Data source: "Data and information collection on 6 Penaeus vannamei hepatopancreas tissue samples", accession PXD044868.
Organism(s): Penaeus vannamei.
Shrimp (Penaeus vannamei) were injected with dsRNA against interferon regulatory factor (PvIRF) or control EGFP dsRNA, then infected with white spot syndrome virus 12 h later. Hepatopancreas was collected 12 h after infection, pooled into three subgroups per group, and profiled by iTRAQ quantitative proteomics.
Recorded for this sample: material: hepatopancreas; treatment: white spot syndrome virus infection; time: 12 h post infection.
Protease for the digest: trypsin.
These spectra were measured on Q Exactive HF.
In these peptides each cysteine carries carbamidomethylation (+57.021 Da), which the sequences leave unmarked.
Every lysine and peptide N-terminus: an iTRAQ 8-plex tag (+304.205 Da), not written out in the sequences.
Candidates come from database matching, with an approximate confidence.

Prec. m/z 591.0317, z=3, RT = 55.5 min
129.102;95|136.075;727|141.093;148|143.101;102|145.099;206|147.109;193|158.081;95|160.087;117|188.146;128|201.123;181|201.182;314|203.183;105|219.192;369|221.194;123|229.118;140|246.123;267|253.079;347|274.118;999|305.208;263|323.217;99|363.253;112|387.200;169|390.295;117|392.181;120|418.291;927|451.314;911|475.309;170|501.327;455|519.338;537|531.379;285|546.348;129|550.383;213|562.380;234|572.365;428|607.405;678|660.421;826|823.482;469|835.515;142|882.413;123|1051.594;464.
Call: LLEYIDIGVK (very strong, 99%)
Mods: only the fixed ones; Molecular formula: C69[13C]14H139N17[15N]2O22; Mass error: -1.1 ppm; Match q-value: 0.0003; Source protein: 10-formyltetrahydrofolate dehydrogenase (C7M84_014802, A0A3R7PD39); Order taken from the database: none
What each peak is:
b1: 418.291
y1: 451.314
b3: 660.421
Y immonium: 136.075
y3: 607.405
b4: 823.482
b6: 1051.594
b2: 531.379
y2: 550.383
internal ID-CO: 201.123
y5: 835.515
internal ID: 229.118
internal YID: 392.181
a1: 390.295